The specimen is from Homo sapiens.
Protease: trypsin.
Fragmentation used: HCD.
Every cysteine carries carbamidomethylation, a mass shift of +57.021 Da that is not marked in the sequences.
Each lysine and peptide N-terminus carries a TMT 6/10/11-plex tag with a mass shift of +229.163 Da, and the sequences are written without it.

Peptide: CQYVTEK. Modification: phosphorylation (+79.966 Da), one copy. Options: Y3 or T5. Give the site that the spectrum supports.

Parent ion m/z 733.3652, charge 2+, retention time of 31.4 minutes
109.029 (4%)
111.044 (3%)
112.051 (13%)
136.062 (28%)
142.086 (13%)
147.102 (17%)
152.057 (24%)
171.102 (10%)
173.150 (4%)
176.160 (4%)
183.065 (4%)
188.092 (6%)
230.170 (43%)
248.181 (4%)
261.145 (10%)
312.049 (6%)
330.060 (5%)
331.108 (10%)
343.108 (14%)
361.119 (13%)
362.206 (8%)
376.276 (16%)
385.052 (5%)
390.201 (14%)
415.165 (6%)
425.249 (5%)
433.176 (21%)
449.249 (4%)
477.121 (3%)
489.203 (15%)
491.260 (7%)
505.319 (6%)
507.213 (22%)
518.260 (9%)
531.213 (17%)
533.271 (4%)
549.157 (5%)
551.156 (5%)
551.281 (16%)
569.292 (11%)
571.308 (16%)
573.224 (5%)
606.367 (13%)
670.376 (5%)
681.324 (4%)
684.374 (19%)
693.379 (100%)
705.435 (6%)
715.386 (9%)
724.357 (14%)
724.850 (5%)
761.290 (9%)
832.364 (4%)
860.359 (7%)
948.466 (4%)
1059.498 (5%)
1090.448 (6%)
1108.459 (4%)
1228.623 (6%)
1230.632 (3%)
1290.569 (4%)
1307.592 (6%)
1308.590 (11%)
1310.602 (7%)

Checked against y3 at 606.367, b3 at 761.290 and b4 at 860.359: Y3 fits, no fit for T5. site: Y3 | peptide: CQY[Phospho]VTEK.

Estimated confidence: 99%
Labelled peaks: tag ion at 230.170, a1 at 362.206, y1 at 376.276, b1 at 390.201, y2 at 505.319, b2 at 518.260, y3 at 606.367, precursor-H3PO4++ at 684.374, y4 at 705.435, precursor-H2O++ at 724.357, precursor-NH3++ at 724.850, b3 at 761.290, a4 at 832.364, b4 at 860.359, y5 at 948.466, y6-NH3 at 1059.498, b6 at 1090.448